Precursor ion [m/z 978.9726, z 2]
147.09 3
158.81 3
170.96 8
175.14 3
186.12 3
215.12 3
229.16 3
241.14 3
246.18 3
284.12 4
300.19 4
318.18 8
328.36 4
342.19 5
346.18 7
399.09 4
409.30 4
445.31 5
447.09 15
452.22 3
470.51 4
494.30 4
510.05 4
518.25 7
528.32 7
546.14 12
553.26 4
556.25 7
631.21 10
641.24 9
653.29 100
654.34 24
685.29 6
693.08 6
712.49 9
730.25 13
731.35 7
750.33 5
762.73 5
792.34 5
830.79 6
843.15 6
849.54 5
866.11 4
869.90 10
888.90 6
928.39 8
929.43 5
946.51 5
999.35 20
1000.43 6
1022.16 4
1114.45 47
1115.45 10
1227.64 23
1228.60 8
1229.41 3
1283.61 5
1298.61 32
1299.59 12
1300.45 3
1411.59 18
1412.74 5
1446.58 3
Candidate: TSEEVLAIDAC[+57.0215]DPPANVR - 99%
Modifications: carbamidomethylation on C11 | Calculated monoisotopic mass: 1955.9259 Da | Precursor error: +2.4 ppm | Bond coverage: 11 of 17 | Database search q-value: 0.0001 | Protein: Titin isoform X1 (ttn.1, A0AC58GHJ4) | Measured neutral mass: 1955.931 Da | Order not fixed by the main ion series: T1-E3, C11-D12, P14-V17
Interpreted peaks: y(1) (175.14) | y(5) (556.25) | y(6) (653.29) | y(8) (928.39) | y(9) (999.35) | y(10) (1114.45) | y(11) (1227.64) | y(12) (1298.61) | y(13) (1411.59) | b(3) (318.18) | b(4) (447.09) | b(5) (546.14) | b(7) (730.25) | y(7)-H2O (750.33) | b(2)-H2O (170.96) | b(3)-H2O (300.19) | b(6)-H2O (641.24) | a(5) (518.25) | a(6) (631.21) | y(6) isotope (654.34) | b(7) isotope (731.35) | y(8) isotope (929.43) | y(9) isotope (1000.43) | y(10) isotope (1115.45) | y(11) isotope (1228.60) | y(12) isotope (1299.59) | y(13) isotope (1412.74)

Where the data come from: The sample was prepared from Danio rerio. The study characterises extracellular vesicles (exosomes) in zebrafish using CD63-pHluorin as a marker. EVs from cultured zebrafish fibroblasts were profiled first. Then EVs from dissociated 3 dpf embryos expressing CD63-pHluorin in the yolk syncytial layer were enriched by GFP-trap and compared with a background pull-down from non-expressing control embryos. Sample details: material: extracellular vesicles. Proteins were digested with trypsin. The measurements used LTQ Orbitrap as the mass spectrometer and HCD for fragmentation. Low-resolution MS/MS; allow 0.5 m/z on fragment masses.